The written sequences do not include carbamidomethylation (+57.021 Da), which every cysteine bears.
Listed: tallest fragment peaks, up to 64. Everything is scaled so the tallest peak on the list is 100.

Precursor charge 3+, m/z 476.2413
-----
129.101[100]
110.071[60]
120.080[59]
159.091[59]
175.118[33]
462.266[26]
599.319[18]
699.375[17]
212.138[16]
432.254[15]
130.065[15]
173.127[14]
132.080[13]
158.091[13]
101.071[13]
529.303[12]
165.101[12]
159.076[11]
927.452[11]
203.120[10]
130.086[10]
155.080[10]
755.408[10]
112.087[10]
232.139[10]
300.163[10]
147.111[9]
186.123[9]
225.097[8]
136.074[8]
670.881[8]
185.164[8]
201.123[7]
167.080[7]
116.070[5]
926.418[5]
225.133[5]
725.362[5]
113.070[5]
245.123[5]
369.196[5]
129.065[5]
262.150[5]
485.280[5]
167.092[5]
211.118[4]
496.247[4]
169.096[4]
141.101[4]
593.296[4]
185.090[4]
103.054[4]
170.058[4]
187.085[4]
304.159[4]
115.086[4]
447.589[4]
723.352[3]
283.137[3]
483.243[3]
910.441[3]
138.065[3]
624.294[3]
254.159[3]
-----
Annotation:
mz,ion
101.07,a(2)+
110.07,imm(H)
112.09,imm(R-NH3)
129.07,b(2)+
158.09,y(1)-NH3+
159.09,imm(W)
175.12,y(1)+
245.12,y(2)-NH3+
262.15,y(2)+
300.16,y(5)++
369.20,y(7)-H2O++
462.27,y(4)+
599.32,y(5)+
755.41,y(7)+
910.44,y(9)-NH3+
927.45,y(9)+
Match: GAWGKGDGVHSLSR
Match probability: 0.99
Mods: none
Molecular formula: C61H95N21O19
Monoisotopic mass: 1425.7113 Da
Precursor error: -6.5 ppm
Matched intensity: 37%
Bonds covered: 7 of 13
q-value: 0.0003
Source protein: Glycine betaine transport system permease protein (opuABC, Q9RJ81)
Position in protein: 525-538
Organism: Streptomyces coelicolor

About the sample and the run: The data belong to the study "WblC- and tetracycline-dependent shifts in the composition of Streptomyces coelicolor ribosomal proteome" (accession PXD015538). Species: Streptomyces coelicolor A3(2). Conditions of this sample: strain: A3(2); material: 70S ribosome fraction; genotype: wild type; treatment: untreated. The proteins had been digested by trypsin. Setup: Q Exactive, HCD.